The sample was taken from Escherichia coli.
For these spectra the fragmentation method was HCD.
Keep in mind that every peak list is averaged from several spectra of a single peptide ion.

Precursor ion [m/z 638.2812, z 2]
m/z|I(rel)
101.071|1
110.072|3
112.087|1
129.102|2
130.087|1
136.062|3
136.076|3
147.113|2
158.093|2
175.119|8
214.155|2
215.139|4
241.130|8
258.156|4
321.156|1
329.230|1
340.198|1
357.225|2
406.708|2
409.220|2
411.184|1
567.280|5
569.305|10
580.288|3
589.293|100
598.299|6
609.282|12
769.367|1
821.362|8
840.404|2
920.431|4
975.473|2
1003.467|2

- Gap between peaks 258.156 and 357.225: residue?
  The step is 99.069; valine (V) has residue mass 99.068 and matches it.

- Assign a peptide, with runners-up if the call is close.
  TRVPDMS[+79.9663]AYR
Conf.: almost certain, 99%
Also possible: none close

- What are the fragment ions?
  175.12 y1
409.22 y3
258.16 b2
357.23 b3
569.31 b5
158.09 y1-NH3
321.16 y2-NH3
609.28 y5-H3PO4
821.36 y7-H3PO4
411.18 y7-H3PO4^2+
920.43 y8-H3PO4
241.13 b2-NH3
340.20 b3-NH3
769.37 b7-H3PO4
840.40 b8-H3PO4
1003.47 b9-H3PO4
329.23 a3
589.29 p-H3PO4^2+
112.09 R-NH3 immonium
136.08 Y immonium